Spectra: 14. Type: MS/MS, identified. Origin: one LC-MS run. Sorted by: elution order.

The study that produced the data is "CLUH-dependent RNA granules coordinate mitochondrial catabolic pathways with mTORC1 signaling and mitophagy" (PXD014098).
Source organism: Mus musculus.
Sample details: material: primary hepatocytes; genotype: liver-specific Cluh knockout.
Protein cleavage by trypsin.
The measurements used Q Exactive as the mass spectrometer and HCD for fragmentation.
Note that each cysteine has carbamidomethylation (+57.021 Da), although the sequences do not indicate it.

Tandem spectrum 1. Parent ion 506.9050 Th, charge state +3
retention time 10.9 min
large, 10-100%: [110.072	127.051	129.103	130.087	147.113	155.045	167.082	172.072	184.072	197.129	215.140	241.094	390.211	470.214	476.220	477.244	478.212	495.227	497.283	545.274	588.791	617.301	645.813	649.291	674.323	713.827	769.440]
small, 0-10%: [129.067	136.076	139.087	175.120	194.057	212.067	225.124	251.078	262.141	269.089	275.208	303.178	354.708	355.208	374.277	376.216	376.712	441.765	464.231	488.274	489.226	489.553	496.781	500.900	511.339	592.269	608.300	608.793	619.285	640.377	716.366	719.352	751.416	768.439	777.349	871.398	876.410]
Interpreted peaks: 175.120 (y1+), 303.178 (y3+), 390.211 (y4+), 477.244 (y5+), 592.269 (y6+), 649.291 (y7+), 777.349 (y9+), 876.410 (y10+), 545.274 (y12++), 588.791 (y13++), 617.301 (y14++), 645.813 (y15++), 674.323 (y16++), 172.072 (b2+), 608.300 (y14-H2O++), 608.793 (y14-NH3++), 155.045 (b2-NH3+), 212.067 (b3-NH3+), 269.089 (b4-NH3+), 500.900 (parent-H2O+++), 129.067 (int(GA))
Top hit: GNGGGSGRVGAGDSSGAR - 0.99
PTMs: none | Calculated mass: 1517.6931 Da | Observed mass: 1517.693 Da

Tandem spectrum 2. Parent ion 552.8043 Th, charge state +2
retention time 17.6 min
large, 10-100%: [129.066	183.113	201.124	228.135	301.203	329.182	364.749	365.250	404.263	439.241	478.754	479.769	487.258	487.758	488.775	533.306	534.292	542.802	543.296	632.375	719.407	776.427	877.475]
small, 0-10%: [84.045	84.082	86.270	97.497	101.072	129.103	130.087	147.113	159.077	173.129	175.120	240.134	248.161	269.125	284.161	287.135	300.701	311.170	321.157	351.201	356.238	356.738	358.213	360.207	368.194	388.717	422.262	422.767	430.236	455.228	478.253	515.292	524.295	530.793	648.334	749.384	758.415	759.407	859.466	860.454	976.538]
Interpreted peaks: 147.113 (y1+), 248.161 (y2+), 404.263 (y3+), 533.306 (y4+), 632.375 (y5+), 719.407 (y6+), 360.207 (y6++), 776.427 (y7+), 388.717 (y7++), 877.475 (y8+), 439.241 (y8++), 976.538 (y9+), 488.775 (y9++), 524.295 (y10++), 129.066 (b2+), 228.135 (b3+), 329.182 (b4+), 129.103 (y1-H2O+), 130.087 (y1-NH3+), 515.292 (y4-H2O+), 351.201 (y6-H2O++), 758.415 (y7-H2O+), 759.407 (y7-NH3+), 859.466 (y8-H2O+), 860.454 (y8-NH3+), 430.236 (y8-H2O++), 479.769 (y9-H2O++), 311.170 (b4-H2O+), 368.194 (b5-H2O+), 455.228 (b6-H2O+), 101.072 (a2+), 159.077 (int(TG)), 173.129 (int(VT-CO)), 183.113 (int(VT-H2O)), 201.124 (int(VT)), 84.045 (Imm-E-H2O), 84.082 (Imm-K-NH3)
Top hit: GAVTGSVERTK - 0.99
PTMs: none | Calculated mass: 1103.5935 Da | Observed mass: 1103.594 Da

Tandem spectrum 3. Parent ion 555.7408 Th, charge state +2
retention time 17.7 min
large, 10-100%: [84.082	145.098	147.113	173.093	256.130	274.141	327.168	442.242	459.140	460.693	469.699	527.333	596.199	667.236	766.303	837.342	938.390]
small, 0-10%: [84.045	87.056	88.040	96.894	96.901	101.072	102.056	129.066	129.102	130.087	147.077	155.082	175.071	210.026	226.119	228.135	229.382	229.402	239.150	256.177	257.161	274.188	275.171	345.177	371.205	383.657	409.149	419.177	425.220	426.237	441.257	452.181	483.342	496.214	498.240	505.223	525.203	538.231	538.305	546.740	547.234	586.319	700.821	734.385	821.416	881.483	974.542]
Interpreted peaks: 147.113 (y1+), 766.303 (y6+), 383.657 (y6++), 837.342 (y7+), 419.177 (y7++), 274.141 (b3+), 345.177 (b4+), 129.102 (y1-H2O+), 130.087 (y1-NH3+), 256.130 (b3-H2O+), 327.168 (b4-H2O+), 546.740 (parent-H2O++), 547.234 (parent-NH3++), 84.045 (Imm-E-H2O), 84.082 (Imm-K-NH3), 87.056 (Imm-N), 102.056 (Imm-E)
Top hit: SVSAESCENK - 0.90
PTMs: only the fixed ones | Calculated mass: 1109.4659 Da | Observed mass: 1109.467 Da

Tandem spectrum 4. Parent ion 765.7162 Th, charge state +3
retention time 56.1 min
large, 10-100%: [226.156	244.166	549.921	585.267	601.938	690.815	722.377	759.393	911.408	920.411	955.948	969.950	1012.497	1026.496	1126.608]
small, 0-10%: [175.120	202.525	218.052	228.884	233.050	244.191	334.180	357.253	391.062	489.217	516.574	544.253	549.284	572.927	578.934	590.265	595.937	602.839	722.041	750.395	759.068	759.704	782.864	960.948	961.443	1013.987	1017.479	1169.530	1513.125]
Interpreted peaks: 244.166 (y2+), 357.253 (y3+), 1126.608 (y12+), 1169.530 (b10+), 585.267 (b10++), 690.815 (b13++), 782.864 (b15++), 920.411 (b18++), 969.950 (b19++), 1026.496 (b20++), 226.156 (y2-H2O+), 911.408 (b18-H2O++), 960.948 (b19-H2O++), 961.443 (b19-NH3++), 1017.479 (b20-H2O++), 759.704 (parent-H2O+++)
Top hit: RNSGRPQEEDGPGPSTSSVIPK - 0.90
PTMs: none | Calculated mass: 2294.1251 Da | Observed mass: 2294.127 Da

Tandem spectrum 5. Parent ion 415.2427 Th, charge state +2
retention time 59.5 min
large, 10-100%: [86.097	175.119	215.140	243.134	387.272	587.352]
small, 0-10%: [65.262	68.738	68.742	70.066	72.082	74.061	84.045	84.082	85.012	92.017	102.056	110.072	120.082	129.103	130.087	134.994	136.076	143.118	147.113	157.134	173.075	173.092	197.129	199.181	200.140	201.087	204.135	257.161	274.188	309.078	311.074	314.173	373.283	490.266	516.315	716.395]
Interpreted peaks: 175.119 (y1+), 274.188 (y2+), 387.272 (y3+), 516.315 (y4+), 587.352 (y5+), 716.395 (y6+), 243.134 (b2+), 314.173 (b3+), 257.161 (y2-NH3+), 215.140 (a2+), 173.092 (int(EA-CO)), 201.087 (int(EA)), 72.082 (Imm-V), 84.045 (Imm-E-H2O), 86.097 (Imm-L/I), 102.056 (Imm-E)
Top hit: LEAEIVR - 0.99
PTMs: none | Calculated mass: 828.4705 Da | Observed mass: 828.471 Da

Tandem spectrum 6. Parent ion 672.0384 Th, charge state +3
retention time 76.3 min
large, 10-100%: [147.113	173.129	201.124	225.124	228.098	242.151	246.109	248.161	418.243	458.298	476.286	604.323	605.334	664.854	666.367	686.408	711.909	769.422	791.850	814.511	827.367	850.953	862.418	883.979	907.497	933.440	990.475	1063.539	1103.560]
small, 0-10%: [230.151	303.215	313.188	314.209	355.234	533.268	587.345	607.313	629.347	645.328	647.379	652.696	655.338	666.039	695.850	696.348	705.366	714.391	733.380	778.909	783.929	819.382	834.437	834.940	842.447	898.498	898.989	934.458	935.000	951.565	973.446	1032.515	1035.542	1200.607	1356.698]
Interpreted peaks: 147.113 (y1+), 248.161 (y2+), 458.298 (y4+), 587.345 (y5+), 686.408 (y6+), 814.511 (y7+), 951.565 (y8+), 476.286 (y8++), 711.909 (y12++), 769.422 (y13++), 850.953 (y14++), 907.497 (y15++), 605.334 (y15+++), 201.124 (b2+), 314.209 (b3+), 1063.539 (b9+), 1200.607 (b10+), 664.854 (b11++), 714.391 (b12++), 778.909 (b13++), 883.979 (b15++), 230.151 (y2-H2O+), 842.447 (y14-NH3++), 898.498 (y15-H2O++), 898.989 (y15-NH3++), 173.129 (a2+), 666.039 (parent-H2O+++), 666.367 (parent-NH3+++)
Top hit: SILYDERSVHKVEPITK - 0.99
PTMs: none | Calculated mass: 2013.0895 Da | Observed mass: 2013.093 Da

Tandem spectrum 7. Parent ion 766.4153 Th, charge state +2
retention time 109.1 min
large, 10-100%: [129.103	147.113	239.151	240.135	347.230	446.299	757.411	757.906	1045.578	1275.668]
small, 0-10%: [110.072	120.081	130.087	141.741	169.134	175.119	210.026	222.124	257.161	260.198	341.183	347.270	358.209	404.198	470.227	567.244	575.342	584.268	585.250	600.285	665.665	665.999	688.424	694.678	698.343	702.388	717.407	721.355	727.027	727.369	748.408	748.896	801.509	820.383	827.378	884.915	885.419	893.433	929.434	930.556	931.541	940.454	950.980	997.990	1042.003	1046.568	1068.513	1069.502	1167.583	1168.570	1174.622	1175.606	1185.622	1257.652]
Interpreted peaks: 147.113 (y1+), 260.198 (y2+), 347.230 (y3+), 446.299 (y4+), 575.342 (y5+), 688.424 (y6+), 801.509 (y7+), 930.556 (y8+), 1045.578 (y9+), 1174.622 (y10+), 1275.668 (y11+), 702.388 (y12++), 257.161 (b2+), 358.209 (b3+), 129.103 (y1-H2O+), 130.087 (y1-NH3+), 1257.652 (y11-H2O+), 239.151 (b2-H2O+), 240.135 (b2-NH3+), 341.183 (b3-NH3+), 470.227 (b4-NH3+), 584.268 (b5-H2O+), 585.250 (b5-NH3+), 827.378 (b7-NH3+), 1068.513 (b9-H2O+), 1069.502 (b9-NH3+), 1167.583 (b10-H2O+), 1168.570 (b10-NH3+), 757.411 (parent-H2O++), 757.906 (parent-NH3++)
Top hit: QKTEDELLEVSLK - 0.99
PTMs: none | Calculated mass: 1530.8141 Da | Observed mass: 1530.816 Da

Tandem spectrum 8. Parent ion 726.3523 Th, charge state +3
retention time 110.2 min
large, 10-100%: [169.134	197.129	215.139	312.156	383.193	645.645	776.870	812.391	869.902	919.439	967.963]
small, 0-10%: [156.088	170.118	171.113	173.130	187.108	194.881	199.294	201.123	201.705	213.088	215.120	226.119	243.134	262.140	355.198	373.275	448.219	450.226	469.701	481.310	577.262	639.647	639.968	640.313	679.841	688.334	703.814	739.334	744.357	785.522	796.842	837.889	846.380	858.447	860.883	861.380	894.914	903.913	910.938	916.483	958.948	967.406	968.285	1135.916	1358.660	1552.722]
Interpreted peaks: 262.140 (y2+), 448.219 (y3+), 577.262 (y4+), 1552.722 (y12+), 776.870 (y12++), 812.391 (y13++), 869.902 (y14++), 919.439 (y15++), 967.963 (y16++), 645.645 (y16+++), 243.134 (b2+), 861.380 (y14-NH3++), 958.948 (y16-H2O++), 215.139 (a2+), 169.134 (int(PV-CO)), 197.129 (int(PV)), 312.156 (int(PVD)), 383.193 (int(PVDA))
Top hit: EIPVDAPWQARHAEEWDK - 0.90
PTMs: none | Calculated mass: 2176.0338 Da | Observed mass: 2176.035 Da

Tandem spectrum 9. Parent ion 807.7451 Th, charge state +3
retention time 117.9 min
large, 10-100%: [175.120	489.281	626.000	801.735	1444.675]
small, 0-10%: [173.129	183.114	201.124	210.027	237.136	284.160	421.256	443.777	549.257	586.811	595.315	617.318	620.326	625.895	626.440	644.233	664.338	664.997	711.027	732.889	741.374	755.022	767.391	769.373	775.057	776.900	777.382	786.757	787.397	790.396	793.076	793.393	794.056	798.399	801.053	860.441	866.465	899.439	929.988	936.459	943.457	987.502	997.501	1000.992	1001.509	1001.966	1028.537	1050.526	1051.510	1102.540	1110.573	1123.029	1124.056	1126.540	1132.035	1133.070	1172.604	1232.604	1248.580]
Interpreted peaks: 175.120 (y1+), 421.256 (y3+), 489.281 (y8++), 595.315 (y10++), 732.889 (y12++), 201.124 (b2+), 1232.604 (b11+), 1444.675 (b13+), 936.459 (b17++), 1000.992 (b18++), 1050.526 (b19++), 1124.056 (b20++), 1172.604 (y10-NH3+), 586.811 (y10-NH3++), 767.391 (y13-H2O++), 929.988 (y16-NH3++), 987.502 (y17-NH3++), 1102.540 (y19-NH3++), 183.114 (b2-H2O+), 284.160 (b3-H2O+), 173.129 (a2+), 801.735 (parent-H2O+++)
Top hit: VTTEDPARSFQPDTGRIEVFR - 0.90
PTMs: none | Calculated mass: 2420.2084 Da | Observed mass: 2420.213 Da

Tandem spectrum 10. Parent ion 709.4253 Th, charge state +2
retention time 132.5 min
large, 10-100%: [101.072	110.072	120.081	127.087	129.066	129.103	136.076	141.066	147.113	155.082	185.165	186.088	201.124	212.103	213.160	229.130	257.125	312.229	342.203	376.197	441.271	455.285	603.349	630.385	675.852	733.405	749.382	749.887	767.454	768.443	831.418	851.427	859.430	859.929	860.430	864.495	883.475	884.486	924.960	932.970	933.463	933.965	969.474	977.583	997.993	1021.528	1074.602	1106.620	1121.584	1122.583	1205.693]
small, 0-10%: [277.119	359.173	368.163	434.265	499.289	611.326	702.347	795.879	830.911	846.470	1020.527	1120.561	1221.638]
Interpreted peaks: 434.265 (y4+), 630.385 (y6+), 864.495 (y8+), 977.583 (y9+), 1106.620 (y10+), 1205.693 (y11+), 603.349 (y11++), 213.160 (b2+), 312.229 (b3+), 441.271 (b4+), 185.165 (a2+), 342.203 (int(VEL)), 499.289 (int(PVSSK)), 110.072 (Imm-H)
Top hit: LVVELPHPVSSKL - 0.99
PTMs: none | Calculated mass: 1416.8341 Da | Observed mass: 1416.836 Da

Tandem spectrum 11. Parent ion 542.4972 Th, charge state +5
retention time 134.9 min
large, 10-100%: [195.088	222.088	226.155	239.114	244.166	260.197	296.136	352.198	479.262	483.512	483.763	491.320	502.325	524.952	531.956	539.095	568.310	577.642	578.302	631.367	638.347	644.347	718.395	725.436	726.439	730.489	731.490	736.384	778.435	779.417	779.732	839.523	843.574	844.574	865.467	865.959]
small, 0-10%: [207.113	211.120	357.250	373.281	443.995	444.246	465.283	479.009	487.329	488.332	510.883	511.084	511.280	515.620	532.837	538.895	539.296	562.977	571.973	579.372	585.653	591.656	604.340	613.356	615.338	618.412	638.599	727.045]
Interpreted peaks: 260.197 (y2+), 373.281 (y3+), 502.325 (y4+), 631.367 (y5+), 778.435 (y6+), 865.467 (y7+), 510.883 (y21^5), 296.136 (b3+), 531.956 (b14+++), 865.959 (b15++), 577.642 (b15+++), 615.338 (b16+++), 644.347 (b17+++), 736.384 (b19+++), 613.356 (y5-H2O+), 538.895 (parent-H2O^5), 539.095 (parent-NH3^5), 511.084 (y21^5 M+1), 511.280 (y21^5 M+2), 539.296 (parent-NH3^5 M+1)
Top hit: TGHAEVVRVVYRPEHISFEELLK - 0.85
PTMs: none | Calculated mass: 2707.4446 Da | Observed mass: 2707.450 Da
Probable co-eluting peptide: THILLFLPK (2+, m/z 541.34): 239.114 (b2+), 244.166 (y2+), 352.198 (b3+), 357.250 (y3+), 465.283 (b4+), 725.436 (b6+), 730.489 (y6+), 843.574 (y7+)

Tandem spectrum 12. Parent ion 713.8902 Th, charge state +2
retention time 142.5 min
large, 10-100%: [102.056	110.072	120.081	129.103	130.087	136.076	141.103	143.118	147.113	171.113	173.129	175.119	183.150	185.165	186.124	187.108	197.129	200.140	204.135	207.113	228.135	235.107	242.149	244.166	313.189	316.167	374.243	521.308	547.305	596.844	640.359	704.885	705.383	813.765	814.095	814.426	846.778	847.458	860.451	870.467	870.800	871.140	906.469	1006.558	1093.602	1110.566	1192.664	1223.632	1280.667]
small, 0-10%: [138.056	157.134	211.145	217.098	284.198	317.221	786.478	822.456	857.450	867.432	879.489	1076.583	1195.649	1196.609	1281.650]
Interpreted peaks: 147.113 (y1+), 204.135 (y2+), 317.221 (y3+), 374.243 (y4+), 521.308 (y5+), 1006.558 (y9+), 1093.602 (y10+), 547.305 (y10++), 1192.664 (y11+), 596.844 (y11++), 640.359 (y12++), 235.107 (b2+), 906.469 (b8+), 1110.566 (b10+), 1223.632 (b11+), 1280.667 (b12+), 129.103 (y1-H2O+), 130.087 (y1-NH3+), 186.124 (y2-H2O+), 187.108 (y2-NH3+), 1076.583 (y10-NH3+), 217.098 (b2-H2O+), 316.167 (b3-H2O+), 207.113 (a2+), 1195.649 (a11+), 704.885 (parent-H2O++), 705.383 (parent-NH3++), 143.118 (int(GL-CO)), 171.113 (int(GL)), 228.135 (int(GLG)), 120.081 (Imm-F)
Top hit: FSVSTLRDFGLGK - 0.99
PTMs: none | Calculated mass: 1425.7616 Da | Observed mass: 1425.766 Da

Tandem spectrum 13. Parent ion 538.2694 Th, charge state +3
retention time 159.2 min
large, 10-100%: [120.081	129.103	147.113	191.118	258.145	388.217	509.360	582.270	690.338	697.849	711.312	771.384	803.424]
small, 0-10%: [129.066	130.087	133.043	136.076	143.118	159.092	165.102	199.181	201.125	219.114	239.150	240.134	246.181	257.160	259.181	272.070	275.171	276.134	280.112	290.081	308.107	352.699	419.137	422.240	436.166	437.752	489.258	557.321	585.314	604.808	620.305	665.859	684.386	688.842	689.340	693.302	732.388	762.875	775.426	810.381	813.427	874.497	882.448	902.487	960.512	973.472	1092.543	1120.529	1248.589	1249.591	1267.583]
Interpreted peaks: 147.113 (y1+), 275.171 (y2+), 422.240 (y3+), 582.270 (y4+), 711.312 (y5+), 810.381 (y6+), 604.808 (y9++), 697.849 (y10++), 771.384 (y11++), 219.114 (b2+), 690.338 (b5+), 803.424 (b6+), 902.487 (b7+), 129.103 (y1-H2O+), 130.087 (y1-NH3+), 257.160 (y2-H2O+), 258.145 (y2-NH3+), 693.302 (y5-H2O+), 688.842 (y10-H2O++), 689.340 (y10-NH3++), 762.875 (y11-NH3++), 191.118 (a2+), 775.426 (a6+), 874.497 (a7+), 272.070 (int(EC-H2O)), 276.134 (int(FQ)), 280.112 (int(CF-CO)), 290.081 (int(EC)), 308.107 (int(CF)), 436.166 (int(CFQ)), 585.314 (int(WREL)), 120.081 (Imm-F), 133.043 (Imm-C(cam)), 159.092 (Imm-W)
Top hit: AFWRELVECFQK - 0.99
PTMs: only the fixed ones | Calculated mass: 1611.7868 Da | Observed mass: 1611.786 Da

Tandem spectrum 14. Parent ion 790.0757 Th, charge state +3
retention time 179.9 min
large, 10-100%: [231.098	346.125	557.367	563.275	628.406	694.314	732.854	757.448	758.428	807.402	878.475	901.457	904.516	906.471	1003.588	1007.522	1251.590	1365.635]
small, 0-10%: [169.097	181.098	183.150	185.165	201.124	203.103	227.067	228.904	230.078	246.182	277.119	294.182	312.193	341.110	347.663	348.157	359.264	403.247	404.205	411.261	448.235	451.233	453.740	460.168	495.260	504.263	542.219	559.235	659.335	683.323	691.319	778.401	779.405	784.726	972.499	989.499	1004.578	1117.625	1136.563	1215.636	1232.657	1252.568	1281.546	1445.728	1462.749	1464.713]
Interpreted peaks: 246.182 (y2+), 359.264 (y3+), 557.367 (y5+), 628.406 (y6+), 757.448 (y7+), 904.516 (y8+), 1003.588 (y9+), 1117.625 (y10+), 1232.657 (y11+), 1462.749 (y13+), 403.247 (b3+), 563.275 (b4+), 694.314 (b5+), 347.663 (b5++), 807.402 (b6+), 404.205 (b6++), 906.471 (b7+), 453.740 (b7++), 1007.522 (b8+), 504.263 (b8++), 1136.563 (b9+), 1251.590 (b10+), 1365.635 (b11+), 683.323 (b11++), 1464.713 (b12+), 732.854 (b12++), 1215.636 (y11-NH3+), 1445.728 (y13-NH3+), 989.499 (b8-H2O+), 495.260 (b8-H2O++), 779.405 (a6+), 878.475 (a7+), 169.097 (int(AP)), 201.124 (int(VT)), 203.103 (int(TE-CO)), 230.078 (int(DN)), 231.098 (int(TE)), 277.119 (int(FE)), 294.182 (int(PTL-H2O)), 312.193 (int(PTL)), 346.125 (int(TED)), 348.157 (int(FEA)), 411.261 (int(PTLV)), 460.168 (int(TEDN))
Top hit: RFVCMLVTEDNVFEAPTLVK - 0.99
PTMs: only the fixed ones | Calculated mass: 2367.1967 Da | Observed mass: 2367.205 Da